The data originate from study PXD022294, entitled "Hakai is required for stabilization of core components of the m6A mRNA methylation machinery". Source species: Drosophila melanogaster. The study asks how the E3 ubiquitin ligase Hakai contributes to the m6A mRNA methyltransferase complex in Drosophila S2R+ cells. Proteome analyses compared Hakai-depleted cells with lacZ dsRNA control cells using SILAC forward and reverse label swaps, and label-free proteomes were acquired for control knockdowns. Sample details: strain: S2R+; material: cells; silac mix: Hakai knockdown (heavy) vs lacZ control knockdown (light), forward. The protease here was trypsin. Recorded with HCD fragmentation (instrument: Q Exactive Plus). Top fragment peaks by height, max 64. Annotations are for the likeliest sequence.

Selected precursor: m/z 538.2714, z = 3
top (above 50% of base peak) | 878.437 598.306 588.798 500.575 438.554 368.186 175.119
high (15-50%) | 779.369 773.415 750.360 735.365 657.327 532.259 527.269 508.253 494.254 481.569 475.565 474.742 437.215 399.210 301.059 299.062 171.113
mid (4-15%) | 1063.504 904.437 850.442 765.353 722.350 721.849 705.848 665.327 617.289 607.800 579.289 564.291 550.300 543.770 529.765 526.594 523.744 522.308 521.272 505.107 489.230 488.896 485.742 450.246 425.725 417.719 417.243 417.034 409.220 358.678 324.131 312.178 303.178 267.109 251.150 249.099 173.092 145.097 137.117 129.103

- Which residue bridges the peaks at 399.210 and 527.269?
  It works out to 128.059, which fits glutamine (Q) (residue mass 128.059).

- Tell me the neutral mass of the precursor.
  The m/z less the proton mass (1.00728), all multiplied by 3, is 1611.792 Da.

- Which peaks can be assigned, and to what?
  y1 +R at 175.119 | y2 +H at 312.178 | y3 +S at 399.210 | y4 +Q at 527.269 | y5 +A at 598.306 | y6 +H at 735.365 | y6(2+) at 368.186 | y7(2+) +V at 417.719 | y8(2+) +N at 474.742 | y9 +D at 1063.504 | y9(2+) at 532.259 | y10(2+) +L at 588.798 | y11(2+) +H at 657.327 | y11(3+) at 438.554 | y12(2+) +E at 721.849 | y12(3+) at 481.569 | y13(2+) +G at 750.360 | y13(3+) at 500.575 | b2 +LG at 171.113 | b4 +EH at 437.215 | b5 +L at 550.300 | b6 +D at 665.327 | b7 +N at 779.369 | b8 +V at 878.437 | b9(2+) +H at 508.253 | b10(2+) +A at 543.770 | b11(2+) +Q at 607.800 | y9-NH3(2+) at 523.744 | a4 at 409.220 | a5 at 522.308 | a8 at 850.442 | int EH-H2O at 249.099 | int HL at 251.150 | int EH at 267.109 | int GEH at 324.131 | y12(2+) M+1 at 722.350

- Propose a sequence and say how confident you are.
  LGEHLDNVHAQSHR [99%]